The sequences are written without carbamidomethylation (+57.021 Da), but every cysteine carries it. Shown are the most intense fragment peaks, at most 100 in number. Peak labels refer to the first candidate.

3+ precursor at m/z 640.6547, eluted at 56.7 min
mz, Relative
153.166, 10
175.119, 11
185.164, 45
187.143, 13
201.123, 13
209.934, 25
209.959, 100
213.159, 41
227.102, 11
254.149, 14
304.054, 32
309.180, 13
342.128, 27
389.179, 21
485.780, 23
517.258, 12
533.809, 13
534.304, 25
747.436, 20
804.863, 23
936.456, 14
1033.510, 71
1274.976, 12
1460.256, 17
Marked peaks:
| m/z | ion |
|---|---|
| 175.12 | y1 |
| 936.46 | y8 |
| 1033.51 | y9 |
| 517.26 | y9 2+ |
| 804.86 | y14 2+ |
| 213.16 | b2 |
| 185.16 | a2 |
| 342.13 | internal-PED |
Potential peptides:
1. LVVPEDSFPSSSSLYHR (fairly confident, 90%)
PTMs: none
Formula: C86H130N22O28
Monoisotopic mass: 1918.9425 Da
Error: -0.1 ppm
Matched intensity: 40%
Backbone bonds with an ion: 5 of 16
Source protein: Nudix-type motif 9 isoform a family protein (TGME49_247220, A0A125YZK6)
Residues: 103-119
Organism: Toxoplasma gondii
Observed mass: 1918.942 Da
Order not fixed by the main ion series: L1-V2, P4-F8, S10-H16

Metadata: The origin of the sample is Toxoplasma gondii. Protease used: trypsin. The spectra were recorded on Q Exactive HF.